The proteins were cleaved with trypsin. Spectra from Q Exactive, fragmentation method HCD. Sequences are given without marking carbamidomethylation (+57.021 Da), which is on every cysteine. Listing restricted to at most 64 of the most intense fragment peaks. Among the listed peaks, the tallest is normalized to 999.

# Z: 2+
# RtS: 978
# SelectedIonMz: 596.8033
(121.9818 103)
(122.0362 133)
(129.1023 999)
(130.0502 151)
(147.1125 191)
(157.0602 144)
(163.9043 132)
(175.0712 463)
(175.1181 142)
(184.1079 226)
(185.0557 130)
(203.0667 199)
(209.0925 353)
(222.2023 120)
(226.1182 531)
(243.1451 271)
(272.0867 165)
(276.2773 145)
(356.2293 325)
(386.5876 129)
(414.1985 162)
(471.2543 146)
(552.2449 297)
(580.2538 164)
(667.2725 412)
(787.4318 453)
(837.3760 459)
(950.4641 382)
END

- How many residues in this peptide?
  Its length is 11 residues.

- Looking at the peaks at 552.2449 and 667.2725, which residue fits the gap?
  The match is asparagine (N) with deamidation: gap 115.0276, residue mass 115.0269.

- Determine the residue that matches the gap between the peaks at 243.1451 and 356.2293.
  The difference is 113.0842, which corresponds to leucine or isoleucine (L/I), residue mass 113.0841.

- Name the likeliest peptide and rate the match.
  NKLGLN[+0.9840]GSCTK
Reliability: almost certain

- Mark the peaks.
  129.10 = y1-H2O, 147.11 = y1, 226.12 = b2-NH3, 243.15 = b2, 356.23 = b3, 552.24 = y5, 667.27 = y6, 837.38 = y8, 950.46 = y9